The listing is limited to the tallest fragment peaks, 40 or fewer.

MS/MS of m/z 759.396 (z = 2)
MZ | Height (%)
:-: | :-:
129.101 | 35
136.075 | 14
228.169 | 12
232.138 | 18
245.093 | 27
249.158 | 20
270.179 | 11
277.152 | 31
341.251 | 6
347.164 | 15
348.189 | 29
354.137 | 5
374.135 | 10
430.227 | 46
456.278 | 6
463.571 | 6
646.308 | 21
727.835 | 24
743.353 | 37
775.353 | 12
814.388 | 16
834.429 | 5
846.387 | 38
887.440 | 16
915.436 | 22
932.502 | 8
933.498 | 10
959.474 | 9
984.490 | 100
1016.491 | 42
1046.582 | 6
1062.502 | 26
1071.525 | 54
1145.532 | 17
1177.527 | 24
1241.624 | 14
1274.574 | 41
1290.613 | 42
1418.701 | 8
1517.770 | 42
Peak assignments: {"y(4)": 430.227, "y(7)": 743.353, "y(8)": 814.388, "y(9)": 915.436, "y(10)": 1062.502, "y(11)": 1177.527, "y(12)": 1290.613, "y(13)": 1418.701, "b(2)": 228.169, "b(3)": 341.251, "b(4)": 456.278, "y(1)-H2O": 129.101, "b(10)-NH3": 1071.525, "precursor": 1517.770}
Sequences that fit:
1. VKLDFTAPSEPGEK	high
Mods: none | Backbone bonds with an ion: 8 of 13 | Precursor neutral mass: 1516.777 Da | Residues the ladder does not order: P8-E10, P11-K14

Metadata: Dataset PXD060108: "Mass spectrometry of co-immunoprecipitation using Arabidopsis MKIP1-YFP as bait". The sample is from Arabidopsis thaliana. Sample details: strain: Col-0; extract: anti-YFP co-immunoprecipitate. The protease used was trypsin. Which instrument? Q Exactive. Fragments with a clear isotope pattern were recalculated as singly charged ions.